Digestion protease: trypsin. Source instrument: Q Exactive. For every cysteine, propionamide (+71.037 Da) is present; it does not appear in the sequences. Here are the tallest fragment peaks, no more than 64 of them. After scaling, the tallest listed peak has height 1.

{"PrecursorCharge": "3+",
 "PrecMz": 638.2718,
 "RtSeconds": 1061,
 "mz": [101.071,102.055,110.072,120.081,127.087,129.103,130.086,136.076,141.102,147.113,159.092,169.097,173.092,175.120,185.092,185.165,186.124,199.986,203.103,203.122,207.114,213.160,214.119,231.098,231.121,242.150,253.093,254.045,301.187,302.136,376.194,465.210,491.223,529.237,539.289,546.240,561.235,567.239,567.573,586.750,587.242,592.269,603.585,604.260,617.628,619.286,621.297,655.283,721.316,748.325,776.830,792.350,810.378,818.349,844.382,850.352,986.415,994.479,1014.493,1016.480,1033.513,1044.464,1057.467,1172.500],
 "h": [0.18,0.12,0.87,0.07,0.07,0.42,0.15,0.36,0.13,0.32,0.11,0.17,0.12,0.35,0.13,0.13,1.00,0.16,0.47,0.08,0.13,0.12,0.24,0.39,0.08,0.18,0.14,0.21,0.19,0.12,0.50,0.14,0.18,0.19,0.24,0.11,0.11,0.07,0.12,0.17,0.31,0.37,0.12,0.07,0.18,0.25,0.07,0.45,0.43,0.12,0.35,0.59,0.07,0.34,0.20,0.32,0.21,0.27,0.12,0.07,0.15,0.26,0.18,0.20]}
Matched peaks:
175.120  y1 +R
376.194  y4 +SGG
491.223  y5 +D
592.269  y6 +T
721.316  y7 +E
792.350  y8 +A
465.210  y9²⁺ +H
1057.467  y11 +AG
529.237  y11²⁺
1172.500  y12 +D
586.750  y12²⁺
655.283  y13²⁺ +H
748.325  y14²⁺ +W
776.830  y15²⁺ +G
850.352  y16²⁺ +M[Oxidation]
567.239  y16³⁺
214.119  b2 +NV
604.260  b5 +M[Oxidation]GW
561.235  b10²⁺
818.349  y16-CH4SO²⁺
186.124  a2
203.103  internal ET-CO
231.098  internal ET
253.093  internal HD
302.136  internal AET
102.055  Imm-E
110.072  Imm-H
159.092  Imm-W
567.573  y16³⁺+i
ID: NVM[Oxidation]GWHDAGHAETDSGGR - 99%
Modified residues: oxidation on M3; Calculated mass: 1911.7918 Da; Error: +0.9 ppm; Matched intensity: 59%; Neutral mass: 1911.794 Da; Residues whose order the peaks leave open: N1-V2, A8-G9, S15-G17